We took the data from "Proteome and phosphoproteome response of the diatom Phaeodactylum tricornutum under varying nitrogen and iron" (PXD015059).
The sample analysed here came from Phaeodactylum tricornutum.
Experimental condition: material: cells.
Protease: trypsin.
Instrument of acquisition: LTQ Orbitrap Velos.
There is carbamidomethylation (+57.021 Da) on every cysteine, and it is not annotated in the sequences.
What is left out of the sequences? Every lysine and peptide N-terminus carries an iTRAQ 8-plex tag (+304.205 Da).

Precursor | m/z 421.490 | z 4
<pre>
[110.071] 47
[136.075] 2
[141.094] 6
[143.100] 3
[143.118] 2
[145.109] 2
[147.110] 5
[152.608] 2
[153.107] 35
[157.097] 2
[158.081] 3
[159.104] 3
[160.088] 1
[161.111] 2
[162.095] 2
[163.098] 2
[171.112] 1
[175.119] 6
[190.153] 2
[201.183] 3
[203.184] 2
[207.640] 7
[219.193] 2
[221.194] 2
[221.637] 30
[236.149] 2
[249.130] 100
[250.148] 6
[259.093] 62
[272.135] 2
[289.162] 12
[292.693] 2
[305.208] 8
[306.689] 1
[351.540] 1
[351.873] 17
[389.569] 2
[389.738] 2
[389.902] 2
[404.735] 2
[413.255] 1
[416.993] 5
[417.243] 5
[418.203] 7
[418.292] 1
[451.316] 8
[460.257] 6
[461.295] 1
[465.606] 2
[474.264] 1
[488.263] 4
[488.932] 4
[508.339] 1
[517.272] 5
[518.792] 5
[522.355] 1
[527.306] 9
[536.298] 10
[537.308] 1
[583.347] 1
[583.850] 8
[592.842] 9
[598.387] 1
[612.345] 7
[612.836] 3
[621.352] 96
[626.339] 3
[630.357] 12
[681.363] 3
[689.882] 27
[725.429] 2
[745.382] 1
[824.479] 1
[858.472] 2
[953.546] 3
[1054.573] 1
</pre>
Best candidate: HGIGRIDIVENR, probability 0.90
Modified residues: only the fixed ones; Elemental formula: C65[13C]7H123N24[15N]O21; Explained intensity: 49%; Neutral mass: 1681.931 Da
Assignments:
175.119: y1
289.162: y2
418.203: y3
517.272: y4
630.357: y5
745.382: y6
858.472: y7
536.298: y9 2+
592.842: y10 2+
621.352: y11 2+
221.637: b1 2+
250.148: b2 2+
306.689: b3 2+
413.255: b5 2+
527.306: b7 2+
351.873: b7 3+
583.850: b8 2+
389.569: b8 3+
465.606: b10 3+
272.135: y2-NH3
612.345: y5-H2O
1054.573: y9-NH3
612.836: y11-NH3 2+
404.735: b5-NH3 2+
518.792: b7-NH3 2+
416.993: p-H2O 4+
417.243: p-NH3 4+
143.118: internal GI-CO
171.112: internal GI
110.071: Imm-H
389.902: b8 3+ iso1